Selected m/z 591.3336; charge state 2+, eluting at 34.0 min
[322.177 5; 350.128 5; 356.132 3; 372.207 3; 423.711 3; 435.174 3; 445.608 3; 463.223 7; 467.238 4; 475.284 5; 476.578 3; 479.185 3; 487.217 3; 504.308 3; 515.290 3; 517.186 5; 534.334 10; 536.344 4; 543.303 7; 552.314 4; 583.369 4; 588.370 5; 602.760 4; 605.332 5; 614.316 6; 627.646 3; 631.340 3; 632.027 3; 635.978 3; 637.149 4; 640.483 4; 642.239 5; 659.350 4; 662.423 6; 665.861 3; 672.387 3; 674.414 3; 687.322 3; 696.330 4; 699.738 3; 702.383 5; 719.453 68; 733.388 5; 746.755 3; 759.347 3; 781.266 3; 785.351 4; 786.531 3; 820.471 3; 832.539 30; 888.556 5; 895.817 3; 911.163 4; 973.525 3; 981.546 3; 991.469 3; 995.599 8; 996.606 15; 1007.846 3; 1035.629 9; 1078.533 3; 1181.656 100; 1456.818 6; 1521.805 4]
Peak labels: y2 = 322.177 | b3 = 350.128 | b7-H2O(2+) = 372.207 | b4 = 463.223 | y4 = 534.334 | y5 = 662.423 | y6 = 719.453 | y7 = 832.539 | y8 = 995.599 | prec = 1181.656
Rank 1: GEYLGKLVRF - 0.99
Chemical formula: C56H88N14O14; Theoretical neutral mass: 1180.6604 Da; Precursor mass error: -6.6 ppm; Cleavages seen: 6 of 9; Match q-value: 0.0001; Neutral mass: 1180.653 Da; Order not fixed by the main ion series: G1-E2, L7-V8, R9-F10

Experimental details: Species sampled: Homo sapiens. These peptides were analyzed without prior protease digestion. The mass spectrometer used for acquisition was Bruker Daltonics timsTOF series.